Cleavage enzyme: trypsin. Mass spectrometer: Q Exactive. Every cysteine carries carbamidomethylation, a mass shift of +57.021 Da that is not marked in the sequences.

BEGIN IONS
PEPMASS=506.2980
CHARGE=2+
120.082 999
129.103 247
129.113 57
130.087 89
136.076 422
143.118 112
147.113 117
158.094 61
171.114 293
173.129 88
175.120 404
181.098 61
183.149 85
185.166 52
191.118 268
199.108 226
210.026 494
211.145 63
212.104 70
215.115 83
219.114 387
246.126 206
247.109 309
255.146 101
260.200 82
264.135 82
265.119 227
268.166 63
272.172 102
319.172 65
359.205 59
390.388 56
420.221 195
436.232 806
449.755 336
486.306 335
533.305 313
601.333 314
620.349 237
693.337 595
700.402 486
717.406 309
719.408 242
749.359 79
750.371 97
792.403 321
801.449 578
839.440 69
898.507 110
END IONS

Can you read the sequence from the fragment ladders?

Precursor m/z 506.2980, charge 2+, neutral mass 1010.581 Da.

y series, reading in from the C-terminus, initial value water plus a proton (19.018):
y1 175.120: +156.102 = R
y2 272.172: +97.052 = P
y4 486.306: +214.134 = maybe L/I + T; order not shown
y5 601.333: +115.027 = D
y6 700.402: +99.069 = V
y7 801.449: +101.047 = T
y8 898.507: +97.058 = P
From: last y ion; to: whole peptide (MH+); difference: 113.08 = L/I

Sequence with mass gaps: LPTVD[214.134]PR. I and L are not distinguished.

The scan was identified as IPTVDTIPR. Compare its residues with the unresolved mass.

Gap 214.134 -> TI (214.132)
Whole peptide: calculated 1010.576 Da, measured 1010.581.

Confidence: very high
Identified fragments:
  129.113 R immonium
  158.094 y1-NH3+
  175.120 y1+
  183.149 a2+
  211.145 b2+
  255.146 y2-NH3+
  272.172 y2+
  449.755 y8++
  486.306 y4+
  601.333 y5+
  700.402 y6+
  801.449 y7+
  898.507 y8+